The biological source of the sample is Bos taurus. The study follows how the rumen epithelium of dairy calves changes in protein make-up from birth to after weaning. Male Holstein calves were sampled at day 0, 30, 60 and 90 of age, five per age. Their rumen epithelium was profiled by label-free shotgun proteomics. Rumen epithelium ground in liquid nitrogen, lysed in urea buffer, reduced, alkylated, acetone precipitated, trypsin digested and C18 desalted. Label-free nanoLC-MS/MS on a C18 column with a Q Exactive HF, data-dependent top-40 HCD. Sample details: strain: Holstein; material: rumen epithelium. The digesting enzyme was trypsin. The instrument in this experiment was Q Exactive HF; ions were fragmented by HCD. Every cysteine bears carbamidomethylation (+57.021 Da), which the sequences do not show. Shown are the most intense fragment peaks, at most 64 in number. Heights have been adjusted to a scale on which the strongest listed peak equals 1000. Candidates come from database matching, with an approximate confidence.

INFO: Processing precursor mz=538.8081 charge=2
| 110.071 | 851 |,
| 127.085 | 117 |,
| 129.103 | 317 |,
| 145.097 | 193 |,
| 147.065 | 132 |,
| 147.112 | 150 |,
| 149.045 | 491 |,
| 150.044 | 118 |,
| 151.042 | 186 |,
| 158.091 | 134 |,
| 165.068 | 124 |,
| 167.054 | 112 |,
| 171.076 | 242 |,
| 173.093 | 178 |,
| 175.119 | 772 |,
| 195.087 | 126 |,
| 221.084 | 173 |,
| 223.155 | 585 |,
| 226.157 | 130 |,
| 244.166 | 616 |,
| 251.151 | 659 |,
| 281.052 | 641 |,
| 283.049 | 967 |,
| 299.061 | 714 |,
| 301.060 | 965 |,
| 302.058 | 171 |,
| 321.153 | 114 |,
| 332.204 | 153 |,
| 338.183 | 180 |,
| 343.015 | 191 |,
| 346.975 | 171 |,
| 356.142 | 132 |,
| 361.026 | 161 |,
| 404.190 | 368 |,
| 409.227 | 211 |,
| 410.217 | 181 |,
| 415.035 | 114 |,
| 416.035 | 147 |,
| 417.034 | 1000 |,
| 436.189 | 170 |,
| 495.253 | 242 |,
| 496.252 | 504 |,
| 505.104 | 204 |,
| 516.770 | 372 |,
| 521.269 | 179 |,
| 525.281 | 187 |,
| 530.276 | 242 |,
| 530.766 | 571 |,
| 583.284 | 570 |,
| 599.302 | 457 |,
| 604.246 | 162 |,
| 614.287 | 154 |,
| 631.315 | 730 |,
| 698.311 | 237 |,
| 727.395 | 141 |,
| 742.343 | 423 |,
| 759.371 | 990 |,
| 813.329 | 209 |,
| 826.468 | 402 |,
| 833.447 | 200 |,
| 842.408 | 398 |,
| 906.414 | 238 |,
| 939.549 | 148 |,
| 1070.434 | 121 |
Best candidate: HLVKPEEPK [almost certain]
Modified residues: none
Chemical formula: C49H81N13O14
Calculated monoisotopic mass: 1075.6026 Da
Share of listed intensity explained: 23%
Protein match: Large ribosomal subunit protein mL48 (MRPL48, Q2YDI5)
Location: 61-69
Species: Bos taurus
Neutral mass: 1075.602 Da
Peak identities: y1 at 147.112, y2 at 244.166, y5 at 599.302, y6 at 727.395, y7 at 826.468, y8 at 939.549, b2 at 251.151, b7 at 833.447, y1-H2O at 129.103, y2-H2O at 226.157, b3-H2O at 332.204, a2 at 223.155, internal-PEE at 356.142, immonium H at 110.071